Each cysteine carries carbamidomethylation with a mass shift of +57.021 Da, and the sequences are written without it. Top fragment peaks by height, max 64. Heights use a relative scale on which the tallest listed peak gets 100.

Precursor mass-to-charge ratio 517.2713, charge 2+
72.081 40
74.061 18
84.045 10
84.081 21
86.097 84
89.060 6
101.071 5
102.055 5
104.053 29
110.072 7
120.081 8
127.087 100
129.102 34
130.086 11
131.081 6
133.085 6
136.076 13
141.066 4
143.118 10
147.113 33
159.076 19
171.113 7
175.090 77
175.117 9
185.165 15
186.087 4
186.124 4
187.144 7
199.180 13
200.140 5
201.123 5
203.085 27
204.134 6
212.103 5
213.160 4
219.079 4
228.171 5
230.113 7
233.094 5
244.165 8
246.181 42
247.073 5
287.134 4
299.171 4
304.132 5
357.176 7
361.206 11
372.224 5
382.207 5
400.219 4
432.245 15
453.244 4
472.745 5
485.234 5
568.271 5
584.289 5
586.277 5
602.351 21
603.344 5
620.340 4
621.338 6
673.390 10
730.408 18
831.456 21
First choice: AMTGAGLADVK
ID confidence: very strong
Modifications: none
Monoisotopic mass: 1032.5274 Da
Precursor mass error: +0.6 ppm
Bonds covered: 8 of 10
Observed mass: 1032.528 Da
Residues whose order the peaks leave open: A1-M2, G6-L7
Annotated peaks: 86.097: immonium L/I, 175.090: a2, 246.181: y2, 72.081: immonium V, 129.102: y1-18, 147.113: y1, 104.053: immonium M, 203.085: b2, 831.456: y9, 84.081: immonium K-17, 602.351: y6, 159.076: int. TG, 74.061: immonium T, 730.408: y8, 432.245: y4, 130.086: y1-17, 361.206: y3, 143.118: int. GL-28, 673.390: y7, 230.113: int. TGA, 357.176: int. GLAD, 171.113: int. GL, 131.081: int. TG-28, 233.094: int. MT, 472.745: y10-18(2+), 603.344: y6 13C, 304.132: b3, 584.289: b7-18, 228.171: y2-18, 212.103: int. TGA-18, 287.134: int. TGAG, 299.171: int. GAGL, 186.087: int. GAG, 141.066: int. TG-18

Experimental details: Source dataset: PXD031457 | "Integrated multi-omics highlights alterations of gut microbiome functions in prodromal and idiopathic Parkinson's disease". Sample conditions: organism: human gut metagenome; material: feces. The digest was prepared with trypsin. Acquisition instrument: Q Exactive HF.